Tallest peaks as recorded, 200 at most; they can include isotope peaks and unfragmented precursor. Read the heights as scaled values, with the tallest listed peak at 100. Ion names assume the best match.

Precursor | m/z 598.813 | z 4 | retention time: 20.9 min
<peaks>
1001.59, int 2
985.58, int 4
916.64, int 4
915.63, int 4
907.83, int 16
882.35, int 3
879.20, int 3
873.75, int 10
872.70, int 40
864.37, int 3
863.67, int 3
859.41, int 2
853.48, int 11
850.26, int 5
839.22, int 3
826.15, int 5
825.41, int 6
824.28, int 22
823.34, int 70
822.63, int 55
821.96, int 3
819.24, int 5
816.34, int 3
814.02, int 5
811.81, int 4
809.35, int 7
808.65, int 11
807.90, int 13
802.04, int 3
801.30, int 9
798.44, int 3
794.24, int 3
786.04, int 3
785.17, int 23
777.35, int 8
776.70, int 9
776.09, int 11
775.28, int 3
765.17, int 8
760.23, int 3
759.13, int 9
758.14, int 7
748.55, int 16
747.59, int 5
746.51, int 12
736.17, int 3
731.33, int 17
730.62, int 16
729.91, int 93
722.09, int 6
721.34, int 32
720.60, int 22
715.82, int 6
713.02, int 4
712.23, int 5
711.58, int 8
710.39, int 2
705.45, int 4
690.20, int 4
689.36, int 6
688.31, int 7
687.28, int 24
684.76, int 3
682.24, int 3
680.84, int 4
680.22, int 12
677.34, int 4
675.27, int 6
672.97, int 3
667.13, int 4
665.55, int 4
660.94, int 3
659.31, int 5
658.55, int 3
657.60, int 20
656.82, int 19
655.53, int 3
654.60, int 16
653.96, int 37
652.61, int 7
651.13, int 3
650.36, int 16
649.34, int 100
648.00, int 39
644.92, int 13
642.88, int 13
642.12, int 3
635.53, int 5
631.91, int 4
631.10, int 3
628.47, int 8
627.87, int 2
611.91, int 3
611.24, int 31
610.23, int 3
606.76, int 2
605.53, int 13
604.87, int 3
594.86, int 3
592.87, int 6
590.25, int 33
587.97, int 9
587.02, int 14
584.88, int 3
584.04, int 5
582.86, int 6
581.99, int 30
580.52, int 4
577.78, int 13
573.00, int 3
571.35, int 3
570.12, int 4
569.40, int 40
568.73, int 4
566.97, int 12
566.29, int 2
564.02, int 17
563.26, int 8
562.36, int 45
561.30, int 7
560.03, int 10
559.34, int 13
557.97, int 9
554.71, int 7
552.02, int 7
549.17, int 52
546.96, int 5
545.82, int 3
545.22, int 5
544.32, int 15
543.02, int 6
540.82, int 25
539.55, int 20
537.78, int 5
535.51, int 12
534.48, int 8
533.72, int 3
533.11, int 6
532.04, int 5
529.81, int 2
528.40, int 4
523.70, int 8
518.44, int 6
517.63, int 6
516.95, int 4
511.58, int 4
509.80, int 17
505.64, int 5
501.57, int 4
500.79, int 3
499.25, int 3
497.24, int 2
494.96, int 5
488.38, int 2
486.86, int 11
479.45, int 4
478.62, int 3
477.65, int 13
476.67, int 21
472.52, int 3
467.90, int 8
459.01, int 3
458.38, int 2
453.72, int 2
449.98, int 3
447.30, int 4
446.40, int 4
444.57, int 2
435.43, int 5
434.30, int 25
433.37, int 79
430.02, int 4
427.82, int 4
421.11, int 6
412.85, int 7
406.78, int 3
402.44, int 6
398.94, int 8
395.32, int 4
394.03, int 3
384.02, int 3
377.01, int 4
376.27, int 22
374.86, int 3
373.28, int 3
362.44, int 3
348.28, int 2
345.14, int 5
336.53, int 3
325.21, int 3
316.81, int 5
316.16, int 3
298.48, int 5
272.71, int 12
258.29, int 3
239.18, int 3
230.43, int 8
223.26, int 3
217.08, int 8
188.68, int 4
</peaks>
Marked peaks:
m/z 345.14: b1
m/z 376.27: y1
m/z 433.37: y2
m/z 434.30: y2 13C
m/z 467.90: y6(2+) or b6-18(2+)
m/z 540.82: b7(2+)
m/z 559.34: b3
m/z 562.36: y3
m/z 563.26: y3 13C
m/z 569.40: b8(2+) or y13(3+)
m/z 644.92: b9(2+)
m/z 649.34: y4
m/z 650.36: y4 13C
m/z 656.82: y10(2+)
m/z 680.22: b10(2+)
m/z 687.28: b4
m/z 688.31: b4 13C
m/z 729.91: b11(2+)
m/z 748.55: y5
m/z 785.17: y12(2+)
m/z 823.34: b12(2+)
m/z 853.48: y13(2+)
m/z 872.70: b13(2+)
Proposed peptides:
1. [+229.1629]-DTIQHQQGEAVWVSEGK[+229.1629] with a sodium ion in place of a proton (+21.982 Da) (unlocalised) (90%)
Source protein: Tight junction protein 2 (TJP2, Q9UDY2)
Species: Homo sapiens
Precursor neutral mass: 2391.223 Da

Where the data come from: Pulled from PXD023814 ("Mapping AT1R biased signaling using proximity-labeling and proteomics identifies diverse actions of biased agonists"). The origin of the sample is Homo sapiens. The digesting enzyme was trypsin. Fragmented using CID. Fragment masses are of low resolution, good to about 0.5 m/z.